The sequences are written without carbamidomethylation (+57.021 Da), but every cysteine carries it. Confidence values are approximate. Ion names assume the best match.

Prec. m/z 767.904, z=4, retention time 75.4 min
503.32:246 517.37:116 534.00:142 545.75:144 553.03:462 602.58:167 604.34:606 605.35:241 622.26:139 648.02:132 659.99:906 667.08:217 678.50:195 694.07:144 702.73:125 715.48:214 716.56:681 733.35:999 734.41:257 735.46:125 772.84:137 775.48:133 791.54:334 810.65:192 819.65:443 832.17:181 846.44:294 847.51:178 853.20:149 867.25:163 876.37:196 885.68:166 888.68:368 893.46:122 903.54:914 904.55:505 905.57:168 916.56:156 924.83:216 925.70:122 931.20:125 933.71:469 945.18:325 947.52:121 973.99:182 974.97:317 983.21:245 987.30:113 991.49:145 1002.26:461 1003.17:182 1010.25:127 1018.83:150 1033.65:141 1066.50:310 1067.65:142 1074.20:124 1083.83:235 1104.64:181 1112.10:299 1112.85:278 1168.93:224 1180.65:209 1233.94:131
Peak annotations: y4 503.32 | b9++ 517.37 | b10++ 553.03 | b11++ 602.58 | y5 604.34 | y5 M+1 605.35 | b12++ 659.99 | b13++ 716.56 | y6 733.35 | y6 M+1 734.41 | b7 791.54 | y14++ 819.65 | y7 846.44 | y7 M+1 847.51 | b15++ 853.20 | b16++ 888.68 | y8 903.54 | y16++ 933.71 | b17++ 945.18 | y17++ 983.21 | b18++ 1002.26 | y18++ 1018.83 | b9 1033.65 | y9 1066.50 | y9 M+1 1067.65 | b19++ 1083.83 | b10 1104.64 | b20++ 1112.10 | b21++ 1168.93 | y10 1180.65
Suggested sequence: IGHQELILEAVDLLCALNYGLETENLK
Match confidence: 0.99
Molecular formula: C136H222N34O44S
Calculated mass: 3067.5900 Da
Backbone bonds with an ion: 15 of 26
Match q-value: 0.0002
Observed mass: 3067.587 Da

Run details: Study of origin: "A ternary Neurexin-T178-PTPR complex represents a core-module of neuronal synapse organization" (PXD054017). Organisms in this study: Mus musculus and Rattus norvegicus. Recorded for this sample: material: brain membrane fraction; treatment: affinity purification with anti-NRX1A; method: Orbitrap Elite, CID top10. Cleaved with trypsin. Ions fragmented via CID. Fragment tolerance: 0.5 m/z.